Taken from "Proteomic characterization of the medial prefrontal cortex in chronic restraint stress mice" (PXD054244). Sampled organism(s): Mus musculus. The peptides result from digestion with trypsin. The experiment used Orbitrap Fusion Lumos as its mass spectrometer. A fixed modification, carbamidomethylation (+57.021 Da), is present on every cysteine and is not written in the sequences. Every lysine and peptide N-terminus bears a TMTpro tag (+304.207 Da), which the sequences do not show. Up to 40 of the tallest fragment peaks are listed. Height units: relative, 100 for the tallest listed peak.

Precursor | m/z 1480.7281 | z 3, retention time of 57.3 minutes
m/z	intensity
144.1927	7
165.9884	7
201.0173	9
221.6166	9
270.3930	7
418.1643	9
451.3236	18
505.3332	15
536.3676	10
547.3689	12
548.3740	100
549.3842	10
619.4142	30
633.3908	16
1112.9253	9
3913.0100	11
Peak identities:
mz,ion
451.3236,y1 +K
548.3740,y2 +P
619.4142,y3 +A
505.3332,b2 +SI
633.3908,b3 +Q
Assignment: SIQYTDAGEYICTASNTIGQDSQSMYLEVQYAPK
Confidence: uncertain, 60%